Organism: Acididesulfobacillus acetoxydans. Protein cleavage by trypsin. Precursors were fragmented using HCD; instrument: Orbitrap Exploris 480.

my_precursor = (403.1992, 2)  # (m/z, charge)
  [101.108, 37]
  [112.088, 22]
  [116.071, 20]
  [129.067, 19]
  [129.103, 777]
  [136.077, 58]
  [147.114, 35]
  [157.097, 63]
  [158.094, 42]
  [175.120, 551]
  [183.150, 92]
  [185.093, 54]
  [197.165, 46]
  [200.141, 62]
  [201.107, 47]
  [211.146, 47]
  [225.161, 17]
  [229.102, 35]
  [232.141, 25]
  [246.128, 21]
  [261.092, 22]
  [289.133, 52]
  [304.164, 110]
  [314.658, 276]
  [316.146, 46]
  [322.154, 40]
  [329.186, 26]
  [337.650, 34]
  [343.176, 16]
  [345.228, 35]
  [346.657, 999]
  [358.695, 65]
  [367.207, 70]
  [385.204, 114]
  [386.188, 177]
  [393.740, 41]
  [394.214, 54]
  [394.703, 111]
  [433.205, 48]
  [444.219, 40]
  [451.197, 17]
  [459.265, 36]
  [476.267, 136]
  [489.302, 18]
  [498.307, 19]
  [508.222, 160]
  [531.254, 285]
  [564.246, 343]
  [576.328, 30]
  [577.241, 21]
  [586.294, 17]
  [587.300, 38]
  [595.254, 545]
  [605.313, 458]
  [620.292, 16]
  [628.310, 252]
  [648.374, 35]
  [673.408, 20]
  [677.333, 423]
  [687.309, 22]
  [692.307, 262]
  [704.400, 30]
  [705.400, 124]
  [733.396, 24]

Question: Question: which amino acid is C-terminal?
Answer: Arginine, R.

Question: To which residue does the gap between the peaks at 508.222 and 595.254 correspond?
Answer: Difference 87.032, in line with serine (S) (residue mass 87.032).

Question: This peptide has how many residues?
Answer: Its length is 7 residues.

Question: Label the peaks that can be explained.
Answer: 175.120 (y1) | 322.154 (y2) | 451.197 (y3) | 508.222 (y4) | 595.254 (y5) | 692.307 (y6) | 346.657 (y6²⁺) | 211.146 (b2) | 158.094 (y1-NH3) | 531.254 (y5-CH4SO) | 577.241 (y5-H2O) | 628.310 (y6-CH4SO) | 314.658 (y6-CH4SO²⁺) | 337.650 (y6-H2O²⁺) | 183.150 (a2) | 112.088 (imm. R-NH3)

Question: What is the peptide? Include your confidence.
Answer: LPSGEM(+15.99)R, probability 99%